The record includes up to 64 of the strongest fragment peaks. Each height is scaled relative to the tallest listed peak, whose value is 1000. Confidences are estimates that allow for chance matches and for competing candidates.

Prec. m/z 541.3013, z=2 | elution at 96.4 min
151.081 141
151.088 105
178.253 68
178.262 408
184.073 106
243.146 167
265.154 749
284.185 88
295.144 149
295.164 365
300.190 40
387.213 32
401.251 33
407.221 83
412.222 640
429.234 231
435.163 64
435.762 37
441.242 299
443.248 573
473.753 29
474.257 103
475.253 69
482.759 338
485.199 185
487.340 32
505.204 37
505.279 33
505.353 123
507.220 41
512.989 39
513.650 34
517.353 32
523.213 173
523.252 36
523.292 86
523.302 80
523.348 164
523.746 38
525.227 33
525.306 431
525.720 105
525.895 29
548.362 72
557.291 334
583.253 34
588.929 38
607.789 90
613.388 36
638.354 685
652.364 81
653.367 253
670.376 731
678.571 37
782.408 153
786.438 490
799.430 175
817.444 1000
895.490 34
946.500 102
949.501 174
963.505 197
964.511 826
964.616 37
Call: SVIEQLFFV
Chance of being right: 99%
Calculated monoisotopic mass: 1080.5855 Da; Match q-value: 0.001; Observed mass: 1080.588 Da
Peaks accounted for: 265.154 -> y2, 412.222 -> y3, 525.306 -> y4, 653.367 -> y5, 782.408 -> y6, 895.490 -> y7, 300.190 -> b3, 429.234 -> b4, 557.291 -> b5, 670.376 -> b6, 817.444 -> b7, 964.511 -> b8, 652.364 -> b6-H2O, 799.430 -> b7-H2O, 946.500 -> b8-H2O, 295.144 -> internal FF

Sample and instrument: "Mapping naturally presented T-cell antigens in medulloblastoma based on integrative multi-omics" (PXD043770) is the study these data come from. The material is from Homo sapiens. Experimental condition: material: brain tumor tissue; clinical group: medulloblastoma; extract: HLA class I immunoprecipitation (W6/32). Measurement was carried out with no protease digestion. These are CID spectra acquired on Orbitrap Fusion Lumos.